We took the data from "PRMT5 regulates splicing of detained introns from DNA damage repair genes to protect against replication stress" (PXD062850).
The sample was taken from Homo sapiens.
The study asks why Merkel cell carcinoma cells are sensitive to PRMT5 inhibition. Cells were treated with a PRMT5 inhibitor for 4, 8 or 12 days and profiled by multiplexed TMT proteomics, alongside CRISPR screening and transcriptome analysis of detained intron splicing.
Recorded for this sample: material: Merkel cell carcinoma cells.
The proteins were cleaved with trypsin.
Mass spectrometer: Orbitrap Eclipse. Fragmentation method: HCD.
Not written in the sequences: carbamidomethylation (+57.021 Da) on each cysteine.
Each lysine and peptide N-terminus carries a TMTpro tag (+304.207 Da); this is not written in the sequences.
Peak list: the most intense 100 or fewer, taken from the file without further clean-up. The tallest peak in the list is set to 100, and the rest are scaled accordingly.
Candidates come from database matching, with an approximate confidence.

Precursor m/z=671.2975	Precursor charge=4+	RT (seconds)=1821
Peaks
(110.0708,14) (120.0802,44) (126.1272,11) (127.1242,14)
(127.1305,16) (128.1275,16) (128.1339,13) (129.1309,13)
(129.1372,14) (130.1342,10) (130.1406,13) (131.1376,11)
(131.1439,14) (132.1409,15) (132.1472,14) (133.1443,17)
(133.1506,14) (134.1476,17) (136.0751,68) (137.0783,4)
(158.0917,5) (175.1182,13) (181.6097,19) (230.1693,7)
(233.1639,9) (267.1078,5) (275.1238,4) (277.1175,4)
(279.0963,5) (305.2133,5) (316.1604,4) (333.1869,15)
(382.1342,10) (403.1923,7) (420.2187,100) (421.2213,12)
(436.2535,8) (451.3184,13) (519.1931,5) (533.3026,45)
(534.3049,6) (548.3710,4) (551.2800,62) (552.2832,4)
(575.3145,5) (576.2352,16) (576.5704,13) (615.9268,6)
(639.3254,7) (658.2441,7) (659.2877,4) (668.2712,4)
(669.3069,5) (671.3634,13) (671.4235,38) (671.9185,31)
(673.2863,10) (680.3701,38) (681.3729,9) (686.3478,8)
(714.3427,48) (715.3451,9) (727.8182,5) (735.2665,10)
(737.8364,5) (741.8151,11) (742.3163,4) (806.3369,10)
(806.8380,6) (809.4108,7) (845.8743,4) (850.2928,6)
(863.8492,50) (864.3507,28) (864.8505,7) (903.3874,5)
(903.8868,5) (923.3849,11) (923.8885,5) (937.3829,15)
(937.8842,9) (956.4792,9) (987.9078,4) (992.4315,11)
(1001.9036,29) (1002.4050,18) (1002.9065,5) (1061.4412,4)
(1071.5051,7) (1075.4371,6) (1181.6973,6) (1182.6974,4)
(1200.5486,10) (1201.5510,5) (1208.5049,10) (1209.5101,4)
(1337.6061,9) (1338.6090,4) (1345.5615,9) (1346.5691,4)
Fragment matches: 110.0708: immonium H, 120.0802: immonium F, 126.1272: tag reporter, 127.1242: tag reporter, 127.1305: tag reporter, 128.1275: tag reporter, 128.1339: tag reporter, 129.1309: tag reporter, 129.1372: tag reporter, 130.1342: tag reporter, 130.1406: tag reporter, 131.1376: tag reporter, 131.1439: tag reporter, 132.1409: tag reporter, 132.1472: tag reporter, 133.1443: tag reporter, 133.1506: tag reporter, 134.1476: tag reporter, 136.0751: immonium Y, 137.0783: immonium Y 13C, 158.0917: y1-NH3, 175.1182: y1, 267.1078: int EH, 275.1238: int HH, 277.1175: int FE, 279.0963: int DY, 305.2133: whole tag, 316.1604: y3-NH3, 333.1869: y3, 382.1342: int HED, 403.1923: y4-NH3, 420.2187: y4, 421.2213: y4 13C, 436.2535: b1, 519.1931: int HHED, 533.3026: y5, 534.3049: y5 13C, 551.2800: b2, 552.2832: b2 13C, 576.2352: b11+++, 576.5704: b11+++ 13C, 668.2712: b13+++, 669.3069: y11++, 673.2863: b8++, 680.3701: y6, 681.3729: y6 13C, 686.3478: a3, 714.3427: b3, 715.3451: b3 13C, 737.8364: y12++, 741.8151: b9++, 742.3163: b9++ 13C, 806.3369: b10++, 806.8380: b10++ 13C, 809.4108: y7, 845.8743: y14++, 863.8492: b11++, 864.3507: b11++ 13C, 864.8505: b11++ 13C2, 903.3874: y15++, 903.8868: y15++ 13C, 937.3829: b12++, 937.8842: b12++ 13C, 956.4792: y8, 992.4315: b5, 1001.9036: b13++, 1002.4050: b13++ 13C, 1002.9065: b13++ 13C2, 1071.5051: y9, 1075.4371: b14++, 1200.5486: y10, 1201.5510: y10 13C, 1208.5049: b7, 1209.5101: b7 13C, 1337.6061: y11, 1338.6090: y11 13C, 1345.5615: b8, 1346.5691: b8 13C
Peptide matches:
* MDYYDSEHHEDFEFISGTR	99%
Mass error: -2.1 ppm
Matched intensity: 84%
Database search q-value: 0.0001
Protein match: Bifunctional 3'-phosphoadenosine 5'-phosphosulfate synthase 1 (PAPSS1, O43252)
Protein positions: 572-590
Observed mass: 2681.161 Da
Residues the ladder does not order: S6-E7, G17-T18